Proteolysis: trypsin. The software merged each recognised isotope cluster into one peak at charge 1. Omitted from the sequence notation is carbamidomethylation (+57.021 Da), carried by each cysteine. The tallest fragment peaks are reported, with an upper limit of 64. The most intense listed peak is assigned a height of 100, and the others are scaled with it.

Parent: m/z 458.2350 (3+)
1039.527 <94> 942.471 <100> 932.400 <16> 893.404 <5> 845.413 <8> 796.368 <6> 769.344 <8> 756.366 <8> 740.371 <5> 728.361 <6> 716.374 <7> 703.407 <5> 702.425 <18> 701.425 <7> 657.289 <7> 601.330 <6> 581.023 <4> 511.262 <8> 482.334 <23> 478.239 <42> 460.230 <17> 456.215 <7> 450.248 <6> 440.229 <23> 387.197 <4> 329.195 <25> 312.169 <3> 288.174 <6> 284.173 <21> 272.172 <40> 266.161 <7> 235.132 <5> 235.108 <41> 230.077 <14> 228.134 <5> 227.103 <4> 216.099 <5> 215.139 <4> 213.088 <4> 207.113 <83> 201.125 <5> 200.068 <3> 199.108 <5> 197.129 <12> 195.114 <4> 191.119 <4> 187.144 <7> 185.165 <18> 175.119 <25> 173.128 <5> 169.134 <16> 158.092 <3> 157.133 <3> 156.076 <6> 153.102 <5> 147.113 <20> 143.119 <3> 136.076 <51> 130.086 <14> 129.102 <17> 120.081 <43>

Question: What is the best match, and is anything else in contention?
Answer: AYVPPEADFVHK (prob. 0.99)

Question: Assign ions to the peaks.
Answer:
942.471: y8
1039.527: y9
207.113: a2
136.076: immonium Y
120.081: immonium F
235.108: b2
284.173: y2
147.113: y1
129.102: y1-H2O
169.134: int VP-CO
130.086: y1-NH3
197.129: int VP
845.413: y7
511.262: y9-H2O++
266.161: y2-H2O
657.289: int PPEADF
716.374: y6
728.361: b7
199.108: int PE-CO
195.114: int PP
227.103: int PE